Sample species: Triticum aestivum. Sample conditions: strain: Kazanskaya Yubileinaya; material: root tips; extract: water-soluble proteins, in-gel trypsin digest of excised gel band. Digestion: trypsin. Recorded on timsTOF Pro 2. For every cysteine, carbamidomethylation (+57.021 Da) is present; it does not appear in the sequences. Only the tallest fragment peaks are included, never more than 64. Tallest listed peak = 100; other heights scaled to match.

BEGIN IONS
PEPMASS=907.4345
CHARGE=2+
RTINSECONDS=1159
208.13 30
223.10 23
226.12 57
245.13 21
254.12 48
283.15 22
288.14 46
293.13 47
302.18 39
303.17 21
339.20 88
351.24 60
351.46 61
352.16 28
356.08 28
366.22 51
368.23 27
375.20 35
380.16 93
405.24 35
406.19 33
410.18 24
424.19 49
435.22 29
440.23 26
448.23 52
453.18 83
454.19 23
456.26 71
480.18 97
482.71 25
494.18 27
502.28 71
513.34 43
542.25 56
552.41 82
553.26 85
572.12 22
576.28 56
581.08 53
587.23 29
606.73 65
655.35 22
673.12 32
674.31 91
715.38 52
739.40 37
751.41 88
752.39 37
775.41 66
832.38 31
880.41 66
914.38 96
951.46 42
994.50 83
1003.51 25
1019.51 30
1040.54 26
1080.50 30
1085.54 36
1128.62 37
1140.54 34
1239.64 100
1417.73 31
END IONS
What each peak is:
751.41,y7
1140.54,y10
674.31,b6
380.16,b4-H2O
Best candidate: DGPQLYM[Oxidation]IEPSGLSYK, 60%
Neutral mass: 1812.854 Da